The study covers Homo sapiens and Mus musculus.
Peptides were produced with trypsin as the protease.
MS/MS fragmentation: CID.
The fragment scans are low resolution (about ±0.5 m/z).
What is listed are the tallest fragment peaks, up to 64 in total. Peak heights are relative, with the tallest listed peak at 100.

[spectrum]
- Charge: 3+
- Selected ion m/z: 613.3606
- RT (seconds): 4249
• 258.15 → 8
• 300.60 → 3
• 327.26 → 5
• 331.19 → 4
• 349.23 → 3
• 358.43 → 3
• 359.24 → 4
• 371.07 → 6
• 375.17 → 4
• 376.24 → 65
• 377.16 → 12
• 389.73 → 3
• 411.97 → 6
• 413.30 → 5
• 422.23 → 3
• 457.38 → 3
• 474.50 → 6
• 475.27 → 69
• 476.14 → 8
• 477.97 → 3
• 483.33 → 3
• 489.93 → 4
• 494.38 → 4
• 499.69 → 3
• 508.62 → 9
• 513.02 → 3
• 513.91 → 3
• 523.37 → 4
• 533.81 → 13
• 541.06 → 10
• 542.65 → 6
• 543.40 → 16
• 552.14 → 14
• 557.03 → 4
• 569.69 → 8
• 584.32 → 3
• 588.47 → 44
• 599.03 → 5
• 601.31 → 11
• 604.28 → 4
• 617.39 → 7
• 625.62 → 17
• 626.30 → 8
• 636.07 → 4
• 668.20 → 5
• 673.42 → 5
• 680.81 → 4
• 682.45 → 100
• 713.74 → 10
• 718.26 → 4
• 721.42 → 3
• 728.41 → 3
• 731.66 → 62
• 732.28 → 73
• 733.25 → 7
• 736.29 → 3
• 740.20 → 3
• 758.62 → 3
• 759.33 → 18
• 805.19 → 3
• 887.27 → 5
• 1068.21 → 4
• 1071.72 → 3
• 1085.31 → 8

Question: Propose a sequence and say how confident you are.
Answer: [+229.1629]-ELSTVQESFLVK[+229.1629]
Confidence: almost certain

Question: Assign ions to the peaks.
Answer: a1+ = 331.19, y1+ = 376.24, y1+ isotope = 377.16, y2+ = 475.27, y2+ isotope = 476.14, b7++ = 508.62, b8-H2O++ = 543.40, b8++ = 552.14, y3+ = 588.47, b9++ = 625.62, b10++ = 682.45, b11++ = 732.28, b5+ = 759.33